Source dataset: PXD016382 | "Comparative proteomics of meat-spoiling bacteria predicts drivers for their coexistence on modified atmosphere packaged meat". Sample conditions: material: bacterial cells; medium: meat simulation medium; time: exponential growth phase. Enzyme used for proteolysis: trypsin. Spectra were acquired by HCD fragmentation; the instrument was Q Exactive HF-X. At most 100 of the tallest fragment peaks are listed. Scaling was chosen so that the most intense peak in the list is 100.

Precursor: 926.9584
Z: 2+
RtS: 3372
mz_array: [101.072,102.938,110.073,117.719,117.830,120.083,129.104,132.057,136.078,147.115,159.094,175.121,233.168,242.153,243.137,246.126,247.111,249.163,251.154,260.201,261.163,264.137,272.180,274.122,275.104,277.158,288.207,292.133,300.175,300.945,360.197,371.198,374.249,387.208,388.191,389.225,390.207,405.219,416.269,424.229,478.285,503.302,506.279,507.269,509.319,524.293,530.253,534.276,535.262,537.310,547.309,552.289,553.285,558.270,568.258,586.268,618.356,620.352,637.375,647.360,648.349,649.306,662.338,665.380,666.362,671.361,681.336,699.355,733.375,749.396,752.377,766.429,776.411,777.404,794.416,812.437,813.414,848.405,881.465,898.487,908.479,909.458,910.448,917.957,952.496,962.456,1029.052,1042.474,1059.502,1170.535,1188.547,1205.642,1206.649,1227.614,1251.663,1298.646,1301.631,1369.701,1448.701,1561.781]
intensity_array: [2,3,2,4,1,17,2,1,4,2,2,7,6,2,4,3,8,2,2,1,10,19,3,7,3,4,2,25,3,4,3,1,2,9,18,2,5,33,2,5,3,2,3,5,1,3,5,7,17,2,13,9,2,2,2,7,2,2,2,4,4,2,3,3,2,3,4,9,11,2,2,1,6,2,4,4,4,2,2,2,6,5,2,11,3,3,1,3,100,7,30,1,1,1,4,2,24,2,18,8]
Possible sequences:
#1 QYLFLEPNDADMQIR (confidence 0.99)
Modifications: none | Elemental formula: C82H125N21O26S | Error: +10.6 ppm | Intensity explained: 78% | Backbone bonds with an ion: 13 of 14 | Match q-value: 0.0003 | Residues whose order the peaks leave open: Q1-Y2
Peak assignments: 175.121 y1, 288.207 y2, 416.269 y3, 547.309 y4, 662.338 y5, 733.375 y6, 848.405 y7, 962.456 y8, 1059.502 y9, 530.253 y9^2, 1188.547 y10, 1301.631 y11, 1448.701 y12, 1561.781 y13, 292.133 b2, 405.219 b3, 552.289 b4, 665.380 b5, 794.416 b6, 1042.474 y9-17, 1170.535 y10-18, 586.268 y10-17^2, 274.122 b2-18, 275.104 b2-17, 387.208 b3-18, 388.191 b3-17, 534.276 b4-18, 535.262 b4-17, 647.360 b5-18, 648.349 b5-17, 776.411 b6-18, 101.072 a1, 264.137 a2, 524.293 a4, 637.375 a5, 917.957 precursor-18^2, 233.168 internal-LF-28, 242.153 internal-QI, 243.137 internal-LE, 249.163 internal-YL-28, 261.163 internal-LF, 277.158 internal-YL, 374.249 internal-LFL, 390.207 internal-FLE, 424.229 internal-YLF, 537.310 internal-YLFL, 120.083 imm(F), 136.078 imm(Y)